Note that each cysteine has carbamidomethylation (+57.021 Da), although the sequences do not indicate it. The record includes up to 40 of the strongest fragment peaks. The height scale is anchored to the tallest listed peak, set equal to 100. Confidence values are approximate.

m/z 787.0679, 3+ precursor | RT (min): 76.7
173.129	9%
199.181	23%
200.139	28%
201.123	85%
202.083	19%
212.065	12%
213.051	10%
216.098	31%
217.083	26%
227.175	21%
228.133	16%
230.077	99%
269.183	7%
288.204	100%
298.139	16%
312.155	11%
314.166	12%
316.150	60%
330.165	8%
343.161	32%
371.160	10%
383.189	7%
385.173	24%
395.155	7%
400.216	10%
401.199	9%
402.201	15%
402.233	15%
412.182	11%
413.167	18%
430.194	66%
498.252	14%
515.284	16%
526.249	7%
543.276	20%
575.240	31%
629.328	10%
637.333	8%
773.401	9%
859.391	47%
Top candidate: SLDNISQALSELSNLHAYN[Deamidated]LR, 35%
Marked peaks: 173.129 = a2 | 200.139 = int. NI-CO | 201.123 = b2 | 202.083 = int. SN | 216.098 = int. SQ | 217.083 = int. SE | 228.133 = int. NI | 230.077 = int. DN | 288.204 = y2 | 298.139 = b3-H2O | 312.155 = int. LSE-H2O | 316.150 = b3 | 330.165 = int. LSE | 343.161 = int. LDN | 402.201 = a4 | 412.182 = b4-H2O | 413.167 = b4-NH3 | 430.194 = b4 | 515.284 = a5 | 526.249 = b5-NH3 | 543.276 = b5 | 637.333 = y5

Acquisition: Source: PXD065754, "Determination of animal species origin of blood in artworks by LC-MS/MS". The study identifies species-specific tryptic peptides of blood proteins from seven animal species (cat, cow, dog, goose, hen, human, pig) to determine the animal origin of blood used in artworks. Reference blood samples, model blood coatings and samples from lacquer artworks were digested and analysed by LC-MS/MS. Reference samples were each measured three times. Experimental condition: extract: tryptic peptide digest. The peptides result from digestion with trypsin. Source instrument: timsTOF HT.